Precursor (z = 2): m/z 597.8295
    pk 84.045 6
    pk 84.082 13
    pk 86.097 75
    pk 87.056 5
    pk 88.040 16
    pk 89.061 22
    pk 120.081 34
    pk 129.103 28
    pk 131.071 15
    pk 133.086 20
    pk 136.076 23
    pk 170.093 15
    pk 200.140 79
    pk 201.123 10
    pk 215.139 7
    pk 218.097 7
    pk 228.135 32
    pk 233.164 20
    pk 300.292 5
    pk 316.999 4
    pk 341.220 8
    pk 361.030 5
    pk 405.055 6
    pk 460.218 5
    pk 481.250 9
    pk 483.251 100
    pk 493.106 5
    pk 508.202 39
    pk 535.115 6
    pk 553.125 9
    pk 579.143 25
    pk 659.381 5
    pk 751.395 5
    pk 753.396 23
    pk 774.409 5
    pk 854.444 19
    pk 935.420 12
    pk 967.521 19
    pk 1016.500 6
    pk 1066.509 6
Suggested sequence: NIITPSQFFK
Est. probability: 90%
Mods: none; Formula: C57H87N13O15; Protein: Phospholipid-transporting ATPase, putative (PF3D7_1223400, Q8I5I3); Residues: 1607-1616; Species: Plasmodium falciparum; Precursor neutral mass: 1193.644 Da; Order taken from the database: N1-I2, P5-K10
Peak identities: [(84.05, "immonium Q-NH3"), (84.08, "immonium K-NH3"), (86.10, "immonium L/I"), (87.06, "a(1)"), (120.08, "immonium F"), (129.10, "y(1)-H2O"), (200.14, "a(2)"), (228.14, "b(2)"), (341.22, "b(3)"), (460.22, "internal-PSQF"), (753.40, "y(6)"), (854.44, "y(7)"), (967.52, "y(8)")]

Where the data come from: Taxonomy: Plasmodium falciparum 3D7. Recorded for this sample: strain: 3D7. The enzyme used for digestion was trypsin. MS instrument: Q Exactive HF-X | fragmentation: HCD.